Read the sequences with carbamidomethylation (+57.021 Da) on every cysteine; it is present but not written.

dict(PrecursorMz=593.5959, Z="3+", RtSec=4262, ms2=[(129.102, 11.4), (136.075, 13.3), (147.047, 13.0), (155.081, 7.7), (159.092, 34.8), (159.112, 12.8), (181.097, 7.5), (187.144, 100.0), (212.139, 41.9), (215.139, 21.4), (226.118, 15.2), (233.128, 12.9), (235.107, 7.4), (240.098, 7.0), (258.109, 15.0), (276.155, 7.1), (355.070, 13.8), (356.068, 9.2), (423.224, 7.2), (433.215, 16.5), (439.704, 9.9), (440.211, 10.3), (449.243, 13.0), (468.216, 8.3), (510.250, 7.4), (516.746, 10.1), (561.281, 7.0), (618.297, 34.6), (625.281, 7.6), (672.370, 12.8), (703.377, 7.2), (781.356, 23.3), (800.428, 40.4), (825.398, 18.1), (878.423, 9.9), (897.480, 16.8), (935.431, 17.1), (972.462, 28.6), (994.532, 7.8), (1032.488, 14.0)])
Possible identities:
  AGWDMWPGPYGQGGGSR 90%
PTMs: none; Formula: C79H107N23O23S; Theoretical neutral mass: 1777.7631 Da; Mass error: +1.6 ppm; Share of listed intensity explained: 29%; Precursor neutral mass: 1777.766 Da; Order not fixed by the main ion series: A1-W6, G13-R17
Peak annotations:
433.215	y5
561.281	y6
618.297	y7
781.356	y8
878.423	y9
439.704	y9 2+
935.431	y10
468.216	y10 2+
1032.488	y11
516.746	y11 2+
136.075	immonium Y
159.092	immonium W

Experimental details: Protease for the digest: trypsin. MS instrument: Q Exactive | fragmentation: HCD.